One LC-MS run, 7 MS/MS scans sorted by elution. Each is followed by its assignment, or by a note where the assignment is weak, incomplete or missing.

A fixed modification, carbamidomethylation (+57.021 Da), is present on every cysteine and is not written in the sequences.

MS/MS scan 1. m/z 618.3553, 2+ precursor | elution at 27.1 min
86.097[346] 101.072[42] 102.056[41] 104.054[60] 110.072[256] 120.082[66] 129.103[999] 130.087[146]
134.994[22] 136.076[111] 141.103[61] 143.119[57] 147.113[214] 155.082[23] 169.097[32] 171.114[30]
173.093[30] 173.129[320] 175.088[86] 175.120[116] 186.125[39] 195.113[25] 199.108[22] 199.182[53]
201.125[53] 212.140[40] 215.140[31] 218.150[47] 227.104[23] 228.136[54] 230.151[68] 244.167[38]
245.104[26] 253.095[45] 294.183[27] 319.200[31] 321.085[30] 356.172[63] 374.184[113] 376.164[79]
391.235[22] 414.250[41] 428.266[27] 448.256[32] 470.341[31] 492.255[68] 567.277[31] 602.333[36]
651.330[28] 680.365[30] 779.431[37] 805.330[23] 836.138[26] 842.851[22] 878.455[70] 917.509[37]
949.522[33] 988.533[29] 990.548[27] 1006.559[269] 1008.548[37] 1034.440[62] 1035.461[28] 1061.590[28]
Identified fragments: y(1) +K 147.113; y(2) +A 218.150; y(3) +T 319.200; y(5) +PE[Cation:Na] 567.277; y(6) +L 680.365; y(7) +V 779.431; y(10) +GGI 1006.559; b(2) +TK 230.151; b(9) 917.509; y(1)-H2O 129.103; y(1)-NH3 130.087; y(2)-NH3 201.125; b(2)-H2O 212.140; int GGI 228.136; immonium L/I 86.097
Candidate sequences:
1) TKGGIVLPETAK, carrying a sodium ion in place of a proton (+21.982 Da) at an undetermined site	0.90

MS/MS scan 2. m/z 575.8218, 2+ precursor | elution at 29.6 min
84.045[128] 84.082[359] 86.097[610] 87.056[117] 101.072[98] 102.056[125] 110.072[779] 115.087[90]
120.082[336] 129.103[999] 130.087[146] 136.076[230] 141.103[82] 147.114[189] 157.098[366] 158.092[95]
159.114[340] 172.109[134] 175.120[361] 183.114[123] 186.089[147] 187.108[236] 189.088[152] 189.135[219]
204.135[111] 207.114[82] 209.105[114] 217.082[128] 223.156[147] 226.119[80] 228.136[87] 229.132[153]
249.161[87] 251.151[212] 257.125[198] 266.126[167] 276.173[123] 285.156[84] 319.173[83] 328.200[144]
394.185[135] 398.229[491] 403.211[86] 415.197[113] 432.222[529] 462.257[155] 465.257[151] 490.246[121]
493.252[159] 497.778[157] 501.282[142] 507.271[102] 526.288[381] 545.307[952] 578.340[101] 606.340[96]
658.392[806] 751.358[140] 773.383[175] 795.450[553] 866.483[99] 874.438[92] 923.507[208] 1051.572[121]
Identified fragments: y(1) +R 175.120; y(4) +GGE[Methyl] 432.222; y(5) +L 545.307; y(6) +L 658.392; y(7) +H 795.450; y(7)++ 398.229; y(8) +A 866.483; y(9) +G 923.507; y(9)++ 462.257; y(10)++ +A 497.778; y(11) +G 1051.572; y(11)++ 526.288; b(2) +VG 157.098; b(3) +A 228.136; b(4) +G 285.156; b(6) +AH 493.252; b(7) +L 606.340; y(1)-NH3 158.092; y(4)-NH3 415.197; a(2) 129.103; a(6) 465.257; a(7) 578.340; int GAG 186.089; int AH 209.105; int HL-CO 223.156; int HL 251.151; int GAGA 257.125; int GAH 266.126; immonium L/I 86.097; immonium H 110.072
Candidate sequences:
1) VGAGAHLLGGE[Methyl]R	0.75
2) VGAGAHLLGGER[Methyl]	0.10
3) other	0.15

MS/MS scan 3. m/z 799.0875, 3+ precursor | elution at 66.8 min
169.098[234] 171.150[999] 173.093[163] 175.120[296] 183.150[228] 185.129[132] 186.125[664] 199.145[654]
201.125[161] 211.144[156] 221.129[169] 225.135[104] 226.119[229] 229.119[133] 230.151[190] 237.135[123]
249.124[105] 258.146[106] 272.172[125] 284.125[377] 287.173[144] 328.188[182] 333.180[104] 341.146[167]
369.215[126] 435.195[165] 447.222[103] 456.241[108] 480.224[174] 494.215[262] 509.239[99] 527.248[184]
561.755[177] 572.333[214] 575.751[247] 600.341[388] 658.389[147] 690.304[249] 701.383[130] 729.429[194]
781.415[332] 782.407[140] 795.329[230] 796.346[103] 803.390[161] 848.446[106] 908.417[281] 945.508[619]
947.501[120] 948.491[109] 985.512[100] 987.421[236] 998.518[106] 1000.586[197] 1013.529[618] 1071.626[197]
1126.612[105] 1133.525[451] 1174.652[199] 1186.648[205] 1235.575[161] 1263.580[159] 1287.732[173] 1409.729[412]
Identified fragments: y(3) +GEK 333.180; y(4) +N 447.222; y(6) +NE 690.304; y(7) +I 803.390; y(9) +PL 1013.529; y(10) +I 1126.612; y(13) +PAD 1409.729; b(2) +GK 186.125; b(3) +T 287.173; b(8) 848.446; b(9) +H 985.512; y(2)-H2O 258.146; b(2)-NH3 169.098; int PAD 284.125
Candidate sequences:
1) GKTFVSEVHPADIPLINENGEK as its M+1 isotope	0.90
Formula: C106H168N28O35 | Bond coverage: 10 of 21 | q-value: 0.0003

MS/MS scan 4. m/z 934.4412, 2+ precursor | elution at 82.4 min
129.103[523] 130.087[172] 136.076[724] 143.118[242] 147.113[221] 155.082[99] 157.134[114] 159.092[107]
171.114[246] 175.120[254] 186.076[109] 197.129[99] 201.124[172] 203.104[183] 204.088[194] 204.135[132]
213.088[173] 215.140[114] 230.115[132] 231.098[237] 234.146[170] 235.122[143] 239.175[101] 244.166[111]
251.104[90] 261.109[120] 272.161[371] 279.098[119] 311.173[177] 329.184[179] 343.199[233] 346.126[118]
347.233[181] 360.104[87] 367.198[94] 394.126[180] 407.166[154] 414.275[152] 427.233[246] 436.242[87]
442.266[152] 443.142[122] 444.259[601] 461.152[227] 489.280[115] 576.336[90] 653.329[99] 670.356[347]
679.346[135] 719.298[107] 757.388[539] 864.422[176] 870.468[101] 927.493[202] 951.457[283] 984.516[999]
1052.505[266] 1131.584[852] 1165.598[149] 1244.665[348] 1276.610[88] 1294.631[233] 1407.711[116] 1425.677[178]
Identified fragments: y(4) 444.259; y(6) +PE 670.356; y(7) +S 757.388; y(8) +I 870.468; y(9) +G 927.493; y(10) +G 984.516; y(11) +F 1131.584; y(12) +L 1244.665; b(2) +TE 231.098; b(3) +D 346.126; b(4) +D 461.152; y(4)-NH3 427.233; y(6)-NH3 653.329; b(2)-H2O 213.088; b(4)-H2O 443.142; b(6)-H2O 719.298; a(2) 203.104; int GI-CO 143.118; int GI 171.114; int IS 201.124; int DY-CO 251.104; int DY 279.098; int EDD 360.104; int DDY 394.126; immonium Y 136.076
Candidate sequences:
1) TEDDYLFGGISPEPSAR[Methyl]	0.25
2) other	0.75

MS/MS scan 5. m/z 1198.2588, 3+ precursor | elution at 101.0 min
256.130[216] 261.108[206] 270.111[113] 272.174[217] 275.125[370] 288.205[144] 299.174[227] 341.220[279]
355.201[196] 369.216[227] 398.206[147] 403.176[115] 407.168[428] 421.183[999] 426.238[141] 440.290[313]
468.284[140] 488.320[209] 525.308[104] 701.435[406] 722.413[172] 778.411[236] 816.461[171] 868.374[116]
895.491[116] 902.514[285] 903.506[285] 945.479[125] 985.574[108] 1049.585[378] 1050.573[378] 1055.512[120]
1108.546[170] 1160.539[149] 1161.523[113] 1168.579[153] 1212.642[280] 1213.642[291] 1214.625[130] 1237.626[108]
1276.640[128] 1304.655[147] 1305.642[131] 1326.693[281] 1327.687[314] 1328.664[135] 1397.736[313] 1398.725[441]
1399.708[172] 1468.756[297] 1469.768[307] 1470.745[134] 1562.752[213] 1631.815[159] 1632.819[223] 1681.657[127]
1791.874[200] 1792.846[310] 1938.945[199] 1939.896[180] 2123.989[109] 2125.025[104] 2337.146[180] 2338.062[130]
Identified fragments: y(2) +IR 288.205; y(4) +TV 488.320; y(6) +NV 701.435; y(7) +N[Deamidated] 816.461; y(8) +S 903.506; y(9) +F 1050.573; y(10) +Y 1213.642; y(11) +N 1327.687; y(12) +A 1398.725; y(13) +A 1469.768; y(14) +Y 1632.819; y(15) +C 1792.846; y(16) +F 1939.896; y(18) +GK 2125.025; y(20) +PD 2337.146; y(28)++ 1562.752; b(4) 355.201; b(5) +L 468.284; b(6) +G 525.308; b(10) 895.491; b(11) +C 1055.512; y(20)-NH3++ 1160.539; b(9)-H2O 778.411; b(13)-H2O 1237.626; a(5) 440.290; int PTG 256.130; int PDG 270.111; int PTGL 369.216; int PDGK 398.206; int PTGLG 426.238
Candidate sequences:
1) VPTGLGPSSVCLSPDGKFCYAANYFSN[Deamidated]NVTVIR as its M+1 isotope	0.65
2) VPTGLGPSSVCLSPDGKFCYAANYFSNNVTVIR as its M+2 isotope	0.15
3) VPTGLGPSSVCLSPDGKFCYAAN[Deamidated]YFSNNVTVIR as its M+1 isotope	0.05

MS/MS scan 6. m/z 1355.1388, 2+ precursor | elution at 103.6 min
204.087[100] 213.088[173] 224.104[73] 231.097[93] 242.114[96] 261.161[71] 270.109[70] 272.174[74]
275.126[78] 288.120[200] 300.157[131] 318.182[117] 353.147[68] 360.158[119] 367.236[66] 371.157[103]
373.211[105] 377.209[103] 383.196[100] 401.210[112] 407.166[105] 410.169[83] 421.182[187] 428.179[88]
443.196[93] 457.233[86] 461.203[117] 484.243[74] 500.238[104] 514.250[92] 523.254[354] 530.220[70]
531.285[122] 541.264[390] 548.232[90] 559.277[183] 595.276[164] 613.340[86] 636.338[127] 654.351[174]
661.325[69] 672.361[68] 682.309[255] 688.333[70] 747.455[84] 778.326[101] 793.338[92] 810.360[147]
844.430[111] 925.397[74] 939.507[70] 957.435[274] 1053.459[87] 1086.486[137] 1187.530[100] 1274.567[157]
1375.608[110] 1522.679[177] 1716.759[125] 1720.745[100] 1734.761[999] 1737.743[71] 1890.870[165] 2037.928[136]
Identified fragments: no assignments
Candidate sequences: no reliable match

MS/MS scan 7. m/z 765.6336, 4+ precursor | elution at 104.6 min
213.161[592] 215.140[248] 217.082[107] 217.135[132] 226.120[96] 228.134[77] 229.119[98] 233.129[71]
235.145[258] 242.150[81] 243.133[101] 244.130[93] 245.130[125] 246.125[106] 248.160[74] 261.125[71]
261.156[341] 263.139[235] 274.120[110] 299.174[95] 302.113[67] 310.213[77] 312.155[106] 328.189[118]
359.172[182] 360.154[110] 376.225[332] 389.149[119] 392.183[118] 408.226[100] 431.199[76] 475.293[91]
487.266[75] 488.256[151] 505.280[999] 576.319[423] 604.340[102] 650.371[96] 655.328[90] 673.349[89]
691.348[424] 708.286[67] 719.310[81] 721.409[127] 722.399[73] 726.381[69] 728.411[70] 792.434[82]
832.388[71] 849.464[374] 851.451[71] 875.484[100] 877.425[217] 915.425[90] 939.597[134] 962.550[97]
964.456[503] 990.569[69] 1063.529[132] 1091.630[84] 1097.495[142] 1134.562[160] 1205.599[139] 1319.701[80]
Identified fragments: y(2) +NK 261.156; y(3) +F 408.226; y(4) +P 505.280; y(5) +A 576.319; y(6) +D 691.348; y(7) +W 877.425; y(8) +S 964.456; y(9) +V 1063.529; y(10) +A 1134.562; y(11) +A 1205.599; b(2) +IV 213.161; b(3) +Y 376.225; b(4) +V 475.293; b(5) +E 604.340; y(2)-NH3 244.130; y(4)-H2O 487.266; y(4)-NH3 488.256; int ES 217.082; int PF-CO 217.135; int VE 229.119; int PY-CO 233.129; int VY-CO 235.145; int QL 242.150; int PF 245.130; int SW-CO 246.125; int PY 261.125; int VY 263.139; int SW 274.120; int GQL 299.174; int WD 302.113; int PFN 359.172; int SWD 389.149; int YVE 392.183; int PYM[Oxidation]NW 708.286
Candidate sequences:
1) IVYVESPYM[Oxidation]NWGVGQLAAVSWDAPFNK as its M+2 isotope	0.60
2) IVYVESPYMNW[Oxidation]GVGQLAAVSWDAPFNK as its M+2 isotope	0.35

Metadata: Organisms in this study: Candidatus Kuenenia stuttgartensis and Candidatus Brocadia sapporoensis. Bead-beating lysis, TCA precipitation, reduction/alkylation, trypsin digestion, HLB desalting, optional ZIC glycopeptide enrichment or in-gel digestion; nanoLC C18 on Q Exactive Plus, DDA top10 (MS2 17K or 140K resolution). The digest was prepared with trypsin. Fragmentation used: HCD.